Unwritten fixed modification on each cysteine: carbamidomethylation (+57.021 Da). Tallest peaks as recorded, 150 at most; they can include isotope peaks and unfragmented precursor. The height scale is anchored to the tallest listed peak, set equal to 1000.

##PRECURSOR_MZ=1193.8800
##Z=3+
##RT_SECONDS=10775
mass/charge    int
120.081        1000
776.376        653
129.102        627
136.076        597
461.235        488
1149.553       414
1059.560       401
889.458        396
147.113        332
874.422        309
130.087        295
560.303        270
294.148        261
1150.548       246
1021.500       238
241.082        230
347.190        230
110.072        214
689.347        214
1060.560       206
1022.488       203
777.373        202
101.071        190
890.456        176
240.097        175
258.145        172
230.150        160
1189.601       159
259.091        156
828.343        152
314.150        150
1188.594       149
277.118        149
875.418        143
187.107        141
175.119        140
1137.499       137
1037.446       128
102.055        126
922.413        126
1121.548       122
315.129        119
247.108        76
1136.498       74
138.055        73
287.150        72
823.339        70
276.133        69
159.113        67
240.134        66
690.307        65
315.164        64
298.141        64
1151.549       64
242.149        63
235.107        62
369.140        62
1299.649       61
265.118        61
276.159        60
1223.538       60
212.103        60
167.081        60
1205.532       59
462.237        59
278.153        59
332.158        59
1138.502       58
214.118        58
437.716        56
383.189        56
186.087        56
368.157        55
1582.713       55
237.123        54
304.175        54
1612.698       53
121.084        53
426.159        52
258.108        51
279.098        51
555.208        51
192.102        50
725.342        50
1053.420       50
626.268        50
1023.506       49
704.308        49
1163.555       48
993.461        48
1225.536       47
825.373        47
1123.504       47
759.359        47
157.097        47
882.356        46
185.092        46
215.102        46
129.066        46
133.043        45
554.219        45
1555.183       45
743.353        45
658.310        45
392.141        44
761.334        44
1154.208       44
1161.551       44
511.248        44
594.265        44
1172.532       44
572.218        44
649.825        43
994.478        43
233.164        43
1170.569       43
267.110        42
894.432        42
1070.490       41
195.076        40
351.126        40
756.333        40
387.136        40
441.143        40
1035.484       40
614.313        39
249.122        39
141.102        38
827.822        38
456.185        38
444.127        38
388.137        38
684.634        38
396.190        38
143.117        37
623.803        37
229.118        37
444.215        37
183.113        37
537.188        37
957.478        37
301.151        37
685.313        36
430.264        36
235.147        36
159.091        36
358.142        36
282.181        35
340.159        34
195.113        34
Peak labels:
| m/z | ion |
|---|---|
| 147.113 | y1 +K |
| 276.159 | y2 +E |
| 347.190 | y3 +A |
| 461.235 | y4 +N |
| 560.303 | y5 +V |
| 689.347 | y6 +E |
| 776.376 | y7 +S |
| 889.458 | y8 +L |
| 1059.560 | y10 +GL |
| 1188.594 | y11 +E |
| 265.118 | b2 +YT |
| 823.339 | b7 |
| 922.413 | b8 +V |
| 1037.446 | b9 +D |
| 1136.498 | b10 +V |
| 1223.538 | b11 +S |
| 743.353 | b13(2+) +VY |
| 129.102 | y1-H2O |
| 130.087 | y1-NH3 |
| 258.145 | y2-H2O |
| 444.215 | y4-NH3 |
| 759.359 | y7-NH3 |
| 1299.649 | y12-NH3 |
| 649.825 | y12-H2O(2+) |
| 247.108 | b2-H2O |
| 690.307 | b6-H2O |
| 1205.532 | b11-H2O |
| 1582.713 | b14-H2O |
| 237.123 | a2 |
| 159.113 | int VS-CO |
| 186.087 | int NA |
| 187.107 | int VS |
| 214.118 | int VN |
| 215.102 | int DV |
| 229.118 | int EV |
| 240.097 | int EQ-H2O |
| 241.082 | int EE-H2O |
| 249.122 | int FE-CO |
| 258.108 | int EQ |
| 259.091 | int EE |
| 277.118 | int FE |
| 279.098 | int YD |
| 301.151 | int GKD |
| 315.129 | int QEG |
| 315.164 | int EGK |
| 388.137 | int EEE |
| 555.208 | int YDFE |
| 101.071 | imm(Q) |
| 102.055 | imm(E) |
| 120.081 | imm(F) |
| 136.076 | imm(Y) |
| 121.084 | imm(F) isotope |
| 462.237 | y4 isotope |
| 777.373 | y7 isotope |
| 890.456 | y8 isotope |
| 1060.560 | y10 isotope |
| 1137.499 | b10 isotope |
| 1138.502 | b10 2nd isotope |
| 1189.601 | y11 isotope |
Peptide: YTEEGKDVDVSVYDFEEEQQEGLLSEVNAEK isolated at M+1, good
PTMs: none
Elemental formula: C154H232N36O62
Monoisotopic mass: 3577.6108 Da
Taxon: Homo sapiens
Precursor neutral mass: 3578.618 Da (M+1 peak)
Order not shown by the fragments: Y1-T2, E3-D7, V12-Y13, D14-Q20, G22-L23

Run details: The origin of the sample is Homo sapiens. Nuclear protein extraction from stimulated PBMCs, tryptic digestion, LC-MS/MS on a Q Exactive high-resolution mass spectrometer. Enzymatic digestion was performed using trypsin. Precursor fragmentation: HCD.